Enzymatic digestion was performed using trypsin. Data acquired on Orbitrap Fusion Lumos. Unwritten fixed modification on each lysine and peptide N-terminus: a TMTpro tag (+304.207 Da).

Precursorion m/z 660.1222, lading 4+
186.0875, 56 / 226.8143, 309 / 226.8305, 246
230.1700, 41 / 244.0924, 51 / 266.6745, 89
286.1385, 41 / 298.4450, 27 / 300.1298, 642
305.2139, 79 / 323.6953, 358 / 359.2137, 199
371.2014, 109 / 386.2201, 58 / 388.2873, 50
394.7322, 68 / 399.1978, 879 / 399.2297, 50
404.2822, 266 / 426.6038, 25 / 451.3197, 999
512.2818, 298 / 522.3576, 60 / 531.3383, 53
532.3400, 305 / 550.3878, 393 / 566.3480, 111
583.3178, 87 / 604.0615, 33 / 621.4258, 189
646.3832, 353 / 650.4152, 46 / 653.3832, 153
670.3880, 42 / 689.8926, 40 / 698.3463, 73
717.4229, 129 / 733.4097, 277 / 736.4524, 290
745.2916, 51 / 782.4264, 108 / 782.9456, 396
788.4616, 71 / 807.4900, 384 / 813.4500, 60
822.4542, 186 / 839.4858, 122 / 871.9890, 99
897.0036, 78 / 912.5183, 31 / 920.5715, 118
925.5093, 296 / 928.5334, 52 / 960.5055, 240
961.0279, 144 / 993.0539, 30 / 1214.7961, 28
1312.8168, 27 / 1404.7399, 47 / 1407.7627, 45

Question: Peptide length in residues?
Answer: The peptide is 19 residues long.

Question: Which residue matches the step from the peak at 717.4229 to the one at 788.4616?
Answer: Gap 71.0387: alanine (A), residue mass 71.0371.

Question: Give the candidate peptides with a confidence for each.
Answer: VQNAAGDIVSLRDVIESDK (prob. 0.99)

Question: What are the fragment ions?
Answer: 451.32 is y1; 782.95 is y11(2+); 646.38 is b3; 532.34 is b2; 925.51 is y14(2+); 733.41 is y10(2+); 404.28 is b1; 960.51 is b7; 822.45 is b13(2+); 653.38 is y3; 961.03 is y15(2+); 717.42 is b4; 839.49 is y12(2+); 566.35 is y2; 371.20 is internal RDV; 782.43 is y4; 871.99 is b14(2+); 305.21 is tag ion; 897.00 is y13(2+); 788.46 is b5; 813.45 is b13-H2O(2+); 186.09 is internal NA; 928.53 is b15(2+); 244.09 is internal AGD; 286.14 is internal GDI; 689.89 is y9(2+); 993.05 is b16(2+)

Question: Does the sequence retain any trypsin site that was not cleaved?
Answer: n = 1; after R12.